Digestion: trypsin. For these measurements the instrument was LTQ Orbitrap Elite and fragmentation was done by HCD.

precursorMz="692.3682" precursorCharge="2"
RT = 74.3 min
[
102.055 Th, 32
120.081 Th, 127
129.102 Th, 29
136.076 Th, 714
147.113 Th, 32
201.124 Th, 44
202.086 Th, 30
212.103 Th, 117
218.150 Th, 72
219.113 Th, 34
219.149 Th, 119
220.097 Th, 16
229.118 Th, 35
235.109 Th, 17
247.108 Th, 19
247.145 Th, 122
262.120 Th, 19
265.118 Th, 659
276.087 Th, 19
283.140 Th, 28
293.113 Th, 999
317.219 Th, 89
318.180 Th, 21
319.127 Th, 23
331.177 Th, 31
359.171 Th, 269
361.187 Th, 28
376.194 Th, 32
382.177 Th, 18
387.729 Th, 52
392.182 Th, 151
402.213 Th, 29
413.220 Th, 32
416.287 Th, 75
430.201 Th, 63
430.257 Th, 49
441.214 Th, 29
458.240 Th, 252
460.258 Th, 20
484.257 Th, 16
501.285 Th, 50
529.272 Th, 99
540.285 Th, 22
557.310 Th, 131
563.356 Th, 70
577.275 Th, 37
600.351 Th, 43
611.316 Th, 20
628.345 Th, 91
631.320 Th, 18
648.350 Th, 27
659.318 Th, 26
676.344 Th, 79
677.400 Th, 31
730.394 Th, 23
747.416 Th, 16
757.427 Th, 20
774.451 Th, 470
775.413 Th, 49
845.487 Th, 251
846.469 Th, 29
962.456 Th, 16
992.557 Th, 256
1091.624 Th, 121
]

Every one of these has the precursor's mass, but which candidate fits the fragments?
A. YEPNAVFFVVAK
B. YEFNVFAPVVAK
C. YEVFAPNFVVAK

C, that is, YEVFAPNFVVAK.

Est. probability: 99%
Annotation:
imm. E 102.055
imm. F 120.081
y1-H2O 129.102
imm. Y 136.076
y1 147.113
y2-NH3 201.124
internal PN 212.103
y2 218.150
internal FA 219.113
internal VF-CO 219.149
internal EV 229.118
internal VF 247.145
internal NF 262.120
a2 265.118
internal APN 283.140
b2 293.113
y3 317.219
internal VFA 318.180
internal PNF 359.171
internal NFV 361.187
y7^2 387.729
b3 392.182
y4 416.287
internal PNFV 458.240
internal NFVV 460.258
internal PNFVV 557.310
y5 563.356
internal PNFVVA 628.345
y6 677.400
y7-NH3 757.427
y7 774.451
y8 845.487
y9 992.557
y10 1091.624